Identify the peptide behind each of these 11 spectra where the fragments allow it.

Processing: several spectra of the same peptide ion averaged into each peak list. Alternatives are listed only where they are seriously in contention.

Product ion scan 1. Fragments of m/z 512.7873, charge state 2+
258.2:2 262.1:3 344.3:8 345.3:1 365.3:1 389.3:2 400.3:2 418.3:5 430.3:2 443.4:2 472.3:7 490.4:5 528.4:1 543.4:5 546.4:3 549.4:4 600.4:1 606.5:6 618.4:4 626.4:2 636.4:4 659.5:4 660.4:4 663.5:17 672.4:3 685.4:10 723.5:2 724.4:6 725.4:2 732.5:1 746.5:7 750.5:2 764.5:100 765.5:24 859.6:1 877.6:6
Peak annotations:
  258.2 y2-NH3
  344.3 b3-H2O
  443.4 b4-H2O
  546.4 y5-H2O
  663.5 y6
  732.5 b7-H2O
  746.5 y7-H2O
  750.5 b7
  764.5 y7
  765.5 y7 13C
  859.6 y8-H2O
  877.6 y8
Plausible peptides:
#1 FITVSSDKK: 0.99

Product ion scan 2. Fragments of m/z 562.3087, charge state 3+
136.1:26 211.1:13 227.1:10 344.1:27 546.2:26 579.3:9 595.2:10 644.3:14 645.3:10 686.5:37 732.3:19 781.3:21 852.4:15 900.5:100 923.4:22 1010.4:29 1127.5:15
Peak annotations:
  644.3 y5
  686.5 y12++
  1127.5 y10
Plausible peptides:
#1 ISLDEVEPASEIVKR: 0.60

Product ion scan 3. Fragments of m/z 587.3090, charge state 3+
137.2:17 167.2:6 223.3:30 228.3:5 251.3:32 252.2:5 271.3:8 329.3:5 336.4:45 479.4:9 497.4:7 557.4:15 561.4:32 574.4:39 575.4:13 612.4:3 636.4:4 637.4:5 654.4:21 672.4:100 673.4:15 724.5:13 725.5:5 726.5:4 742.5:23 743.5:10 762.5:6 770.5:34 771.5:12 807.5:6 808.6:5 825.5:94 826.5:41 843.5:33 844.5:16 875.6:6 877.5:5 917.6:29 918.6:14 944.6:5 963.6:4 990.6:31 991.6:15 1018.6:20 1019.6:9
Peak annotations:
  223.3 a2
  251.3 b2
  271.3 y2-NH3
  336.4 y6++
  557.4 y5-NH3
  561.4 b5-H2O
  574.4 y5
  575.4 y5 13C
  654.4 y6-NH3
  724.5 b6-H2O
  742.5 b6
  743.5 b6 13C
  770.5 y7
  771.5 y7 13C
  825.5 b7-H2O
  826.5 b7-H2O 13C
  843.5 b7
  844.5 b7 13C
  917.6 y8
  918.6 y8 13C
  990.6 b8
  991.6 b8 13C
  1018.6 y9
  1019.6 y9 13C
Plausible peptides:
#1 HIVQTYTFVPNGDLR: 0.90

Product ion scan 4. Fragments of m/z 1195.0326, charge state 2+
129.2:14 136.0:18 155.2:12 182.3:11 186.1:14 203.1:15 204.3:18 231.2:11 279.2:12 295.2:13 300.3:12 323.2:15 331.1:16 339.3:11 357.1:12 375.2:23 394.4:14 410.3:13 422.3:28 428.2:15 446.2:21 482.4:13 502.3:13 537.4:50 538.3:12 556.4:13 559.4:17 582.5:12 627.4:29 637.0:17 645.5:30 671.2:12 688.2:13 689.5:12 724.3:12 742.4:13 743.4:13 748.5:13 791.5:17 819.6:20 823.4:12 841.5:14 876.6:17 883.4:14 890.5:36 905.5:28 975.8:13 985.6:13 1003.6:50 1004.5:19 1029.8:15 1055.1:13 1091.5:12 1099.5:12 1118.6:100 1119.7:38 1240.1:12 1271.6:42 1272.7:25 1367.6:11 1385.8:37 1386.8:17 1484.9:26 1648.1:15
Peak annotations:
  129.2 b2
  182.3 y1
  186.1 b3
  279.2 y2-H2O
  295.2 a4
  323.2 b4
  394.4 a5
  422.3 b5
  537.4 b6
  556.4 y5
  627.4 y6
  637.0 b14++
  724.3 y7-H2O
  742.4 y7
  748.5 b8
  791.5 a9
  819.6 b9
  890.5 b10
  905.5 y8
  985.6 b11-H2O
  1003.6 b11
  1004.5 y9
  1099.5 y10-H2O
  1118.6 b12
  1119.7 b12 13C
  1271.6 y12
  1385.8 b15
  1484.9 b16
Plausible peptides:
#1 GAGHVDPNAALDPGLVYDAGSDDY: 0.99

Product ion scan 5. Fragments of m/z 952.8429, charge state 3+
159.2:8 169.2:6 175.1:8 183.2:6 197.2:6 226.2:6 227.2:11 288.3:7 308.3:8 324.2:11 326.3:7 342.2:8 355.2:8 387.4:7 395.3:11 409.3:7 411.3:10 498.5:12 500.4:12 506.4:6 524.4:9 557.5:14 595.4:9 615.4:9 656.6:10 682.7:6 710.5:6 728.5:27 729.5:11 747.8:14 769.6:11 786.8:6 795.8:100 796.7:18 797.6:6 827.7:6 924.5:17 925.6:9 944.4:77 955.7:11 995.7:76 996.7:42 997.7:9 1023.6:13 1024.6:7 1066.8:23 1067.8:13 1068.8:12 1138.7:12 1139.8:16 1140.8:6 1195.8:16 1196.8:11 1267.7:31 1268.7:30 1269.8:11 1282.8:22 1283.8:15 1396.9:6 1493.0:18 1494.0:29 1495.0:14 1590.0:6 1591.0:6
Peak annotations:
  175.1 y1
  197.2 b2-H2O
  288.3 y2
  387.4 y3
  409.3 b4
  498.5 y9++
  500.4 y4
  506.4 b5-H2O
  524.4 b5
  557.5 y5
  656.6 y6
  710.5 b7-H2O
  728.5 b7
  729.5 b7 13C
  769.6 y7
  795.8 y15++
  924.5 b9
  925.6 b9 13C
  995.7 y9
  996.7 y9 13C
  1023.6 b10
  1024.6 b10 13C
  1066.8 y10
  1067.8 y10 13C
  1138.7 b11 or y21++
  1195.8 y11
  1196.8 y11 13C
  1267.7 b12
  1268.7 b12 13C
  1282.8 y12
  1283.8 y12 13C
  1493.0 y14
  1590.0 y15
  1591.0 y15 13C
Plausible peptides:
#1 ITGHN(+0.98)GFPVVDEPPLSEAPELVGLVLR: 0.99

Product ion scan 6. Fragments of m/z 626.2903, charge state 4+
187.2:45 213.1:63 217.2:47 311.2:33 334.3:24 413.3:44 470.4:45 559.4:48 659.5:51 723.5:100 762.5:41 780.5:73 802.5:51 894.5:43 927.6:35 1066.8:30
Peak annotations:
  187.2 b2-H2O
  334.3 b3
  470.4 y8++
  559.4 y5
  802.5 y7
  927.6 b8-H2O
Plausible peptides:
#1 GFETVTYM(+15.99)LEGAFTHQDFAGHK: 0.60

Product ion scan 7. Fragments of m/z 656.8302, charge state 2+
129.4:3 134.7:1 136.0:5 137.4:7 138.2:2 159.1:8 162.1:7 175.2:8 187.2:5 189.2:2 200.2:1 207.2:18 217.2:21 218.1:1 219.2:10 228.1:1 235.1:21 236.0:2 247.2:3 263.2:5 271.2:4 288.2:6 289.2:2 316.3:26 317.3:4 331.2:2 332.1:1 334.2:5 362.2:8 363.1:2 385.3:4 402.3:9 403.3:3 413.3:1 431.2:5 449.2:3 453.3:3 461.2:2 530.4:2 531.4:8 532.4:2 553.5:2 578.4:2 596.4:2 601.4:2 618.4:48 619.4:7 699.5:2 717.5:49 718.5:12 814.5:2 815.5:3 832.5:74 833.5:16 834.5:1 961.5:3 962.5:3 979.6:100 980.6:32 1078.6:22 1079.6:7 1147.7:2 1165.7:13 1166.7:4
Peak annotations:
  175.2 y1
  207.2 a2
  217.2 b2-H2O
  235.1 b2
  271.2 y2-NH3
  288.2 y2
  316.3 b3-H2O
  334.2 b3
  385.3 y3-NH3
  402.3 y3
  403.3 y3 13C
  453.3 a4
  531.4 y4
  532.4 y4 13C
  578.4 b5-H2O
  596.4 b5
  618.4 y5
  619.4 y5 13C
  699.5 y6-H2O
  717.5 y6
  718.5 y6 13C
  814.5 y7-H2O
  815.5 y7-NH3
  832.5 y7
  833.5 y7 13C
  961.5 y8-H2O
  979.6 y8
  980.6 y8 13C
  1078.6 y9
  1079.6 y9 13C
  1165.7 y10
  1166.7 y10 13C
Plausible peptides:
#1 FSVFDVSENLR: 0.99

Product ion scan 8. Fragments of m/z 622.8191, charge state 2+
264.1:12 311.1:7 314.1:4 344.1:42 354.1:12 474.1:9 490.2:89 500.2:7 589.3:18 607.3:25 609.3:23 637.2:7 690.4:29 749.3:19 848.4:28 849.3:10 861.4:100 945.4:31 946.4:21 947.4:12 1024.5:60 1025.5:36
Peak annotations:
  490.2 y4
  690.4 y6
  861.4 y8
  1024.5 y9
  1025.5 y9 13C
Plausible peptides:
#1 GYYGNSIFPVK: 0.90

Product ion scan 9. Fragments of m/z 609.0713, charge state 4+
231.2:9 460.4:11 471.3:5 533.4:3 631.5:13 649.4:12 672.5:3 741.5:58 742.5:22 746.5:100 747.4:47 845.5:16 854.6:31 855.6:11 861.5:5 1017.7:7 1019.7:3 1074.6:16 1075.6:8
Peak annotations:
  460.4 y4
  631.5 y19-H2O+++
  741.5 y7
  742.5 y7 13C
  854.6 y8
  855.6 y8 13C
  861.5 b8
  1017.7 y9
  1074.6 y10
  1075.6 y10 13C
Plausible peptides:
#1 HETGVTHVLVTGGAGYIGSHATLR: 0.90

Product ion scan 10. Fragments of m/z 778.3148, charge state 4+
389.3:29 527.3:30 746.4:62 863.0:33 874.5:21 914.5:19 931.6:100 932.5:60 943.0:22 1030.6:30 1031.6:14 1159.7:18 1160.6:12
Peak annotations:
  389.3 y3
  527.3 b8++
  746.4 y6
  863.0 b14-H3PO4++
  874.5 y7
  914.5 y8-NH3 or y22+++
  931.6 y8
  932.5 y8 13C
  1030.6 y9
  1031.6 y9 13C
  1159.7 y10
  1160.6 y10 13C
Plausible peptides:
#1 GRRS(+79.97)EEEEESS(+79.97)EEQEEVGQGYHTIR: 0.35
#2 GRRS(+79.97)EEEEES(+79.97)SEEQEEVGQGYHTIR: 0.35
#3 GRRSEEEEES(+79.97)S(+79.97)EEQEEVGQGYHTIR: 0.20
Localization is not certain.

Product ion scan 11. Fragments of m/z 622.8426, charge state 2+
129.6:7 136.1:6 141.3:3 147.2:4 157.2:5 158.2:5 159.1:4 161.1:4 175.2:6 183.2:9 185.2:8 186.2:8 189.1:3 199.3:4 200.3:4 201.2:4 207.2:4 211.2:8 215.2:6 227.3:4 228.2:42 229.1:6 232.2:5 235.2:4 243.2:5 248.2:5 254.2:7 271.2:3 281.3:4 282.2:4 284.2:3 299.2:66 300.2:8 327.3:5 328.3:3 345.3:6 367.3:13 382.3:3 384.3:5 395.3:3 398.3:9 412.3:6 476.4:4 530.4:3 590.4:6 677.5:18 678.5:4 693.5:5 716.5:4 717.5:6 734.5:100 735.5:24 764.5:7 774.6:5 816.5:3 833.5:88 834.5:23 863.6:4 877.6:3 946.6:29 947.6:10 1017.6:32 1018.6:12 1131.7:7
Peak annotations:
  157.2 y1-H2O
  175.2 y1
  200.3 a2
  211.2 b2-NH3
  215.2 y2-NH3
  228.2 b2
  232.2 y2
  271.2 a3
  281.3 b3-H2O
  282.2 b3-NH3
  299.2 b3
  327.3 y3-H2O
  345.3 y3
  384.3 a4
  395.3 b4-NH3
  412.3 b4
  476.4 y4
  590.4 y5
  677.5 y6
  678.5 y6 13C
  716.5 y7-H2O
  717.5 y7-NH3
  734.5 y7
  735.5 y7 13C
  816.5 y8-NH3
  833.5 y8
  834.5 y8 13C
  946.6 y9
  947.6 y9 13C
  1017.6 y10
  1018.6 y10 13C
  1131.7 y11
Plausible peptides:
#1 INALVGSNMLGR: 0.99

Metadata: The sample material stems from Zea mays. Ions fragmented via HCD. Fragment m/z values are accurate only to about 0.5.